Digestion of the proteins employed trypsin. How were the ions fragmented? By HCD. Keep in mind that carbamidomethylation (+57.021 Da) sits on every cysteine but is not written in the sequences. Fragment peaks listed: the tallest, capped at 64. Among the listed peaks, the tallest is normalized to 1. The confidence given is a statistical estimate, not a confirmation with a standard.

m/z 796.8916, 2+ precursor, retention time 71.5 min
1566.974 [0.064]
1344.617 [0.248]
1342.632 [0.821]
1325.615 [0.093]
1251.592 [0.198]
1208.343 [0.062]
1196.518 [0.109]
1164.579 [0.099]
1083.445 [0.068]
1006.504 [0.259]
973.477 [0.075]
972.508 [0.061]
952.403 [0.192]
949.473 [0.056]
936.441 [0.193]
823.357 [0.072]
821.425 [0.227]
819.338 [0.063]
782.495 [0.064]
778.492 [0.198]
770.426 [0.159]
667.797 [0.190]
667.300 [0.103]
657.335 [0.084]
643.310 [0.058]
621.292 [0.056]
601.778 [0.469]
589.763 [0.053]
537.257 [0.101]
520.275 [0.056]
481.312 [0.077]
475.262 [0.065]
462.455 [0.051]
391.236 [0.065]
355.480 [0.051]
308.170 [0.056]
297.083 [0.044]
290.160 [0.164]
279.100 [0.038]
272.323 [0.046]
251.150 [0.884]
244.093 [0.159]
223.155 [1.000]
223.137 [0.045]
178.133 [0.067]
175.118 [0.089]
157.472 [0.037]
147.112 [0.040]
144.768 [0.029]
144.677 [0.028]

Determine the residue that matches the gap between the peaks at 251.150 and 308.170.
The gap equals 57.020 and corresponds to glycine (G), which has a residue mass of 57.021.

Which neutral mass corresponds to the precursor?
The m/z less the proton mass (1.00728), all multiplied by 2, is 1591.769 Da.

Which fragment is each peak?
ion	m/z
y1	147.112
y3	391.236
y4	520.275
y5	657.335
y6	770.426
y11²⁺	643.310
y12	1342.632
b2	251.150
b3	308.170
b6	621.292
b8	823.357
b9	936.441
b10²⁺	537.257
b11²⁺	601.778
b12²⁺	667.300
y12-NH3	1325.615
b3-H2O	290.160
a2	223.155

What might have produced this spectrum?
HIGPTDSDIHEMLK
Chance of being right: 99%
Other candidates: -

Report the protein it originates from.
Glycine dehydrogenase (decarboxylating) (gcvP, Q6MPZ6, Bdellovibrio bacteriovorus), residues 16 to 29.

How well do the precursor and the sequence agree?
Compared with the calculated m/z (796.8905), the error amounts to +1.4 ppm.

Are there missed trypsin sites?
No, none.